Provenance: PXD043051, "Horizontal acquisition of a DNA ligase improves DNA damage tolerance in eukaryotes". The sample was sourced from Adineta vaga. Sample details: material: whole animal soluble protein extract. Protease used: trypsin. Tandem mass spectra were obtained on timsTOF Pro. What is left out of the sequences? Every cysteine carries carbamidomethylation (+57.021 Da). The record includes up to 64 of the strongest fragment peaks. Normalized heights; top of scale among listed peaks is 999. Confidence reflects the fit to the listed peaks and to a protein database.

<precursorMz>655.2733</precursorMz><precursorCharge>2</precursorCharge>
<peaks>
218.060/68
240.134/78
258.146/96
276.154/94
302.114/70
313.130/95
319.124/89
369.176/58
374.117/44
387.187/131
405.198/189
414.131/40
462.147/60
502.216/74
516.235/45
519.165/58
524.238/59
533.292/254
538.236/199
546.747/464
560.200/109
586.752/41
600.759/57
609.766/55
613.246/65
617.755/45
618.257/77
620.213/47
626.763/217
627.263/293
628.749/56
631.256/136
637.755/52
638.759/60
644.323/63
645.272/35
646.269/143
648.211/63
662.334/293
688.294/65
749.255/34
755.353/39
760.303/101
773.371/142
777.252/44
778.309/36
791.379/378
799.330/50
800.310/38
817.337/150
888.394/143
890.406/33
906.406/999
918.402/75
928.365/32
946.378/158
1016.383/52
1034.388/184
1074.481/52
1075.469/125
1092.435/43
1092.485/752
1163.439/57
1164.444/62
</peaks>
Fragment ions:
- y7, 906.406
- y8, 1092.485
- y8++, 546.747
- y6, 791.379
- y5, 662.334
- y9++ M+1, 627.263
- y4, 533.292
- y9++, 626.763
- y8-NH3++, 538.236
- y3, 405.198
- b8, 1034.388
- precursor-H2O++, 646.269
- y7-H2O, 888.394
- y6-H2O, 773.371
- y3-H2O, 387.187
- y8-NH3, 1075.469
- int(WDEE), 560.200
- y2-H2O, 258.146
- y2, 276.154
- int(DEEK), 502.216
- int(WD), 302.114
- b2, 218.060
- b5, 648.211
- y5-H2O, 644.323
- b9 M+1, 1164.444
- int(CWD), 462.147
- b4, 519.165
- b9, 1163.439
- y8-H2O, 1074.481
- b8-H2O, 1016.383
- a5, 620.213
- y9-H2O++, 617.755
- int(DEE), 374.117
- b6, 777.252
- a6, 749.255
Assignment: GCWDEEKEEK (near certain, 99%)
Chemical formula: C54H80N14O22S
Calculated monoisotopic mass: 1308.5292 Da
Precursor error: +2.1 ppm
Matched intensity: 76%
Bonds covered: 9 of 9
Observed mass: 1308.532 Da
Stretches of unproven order: none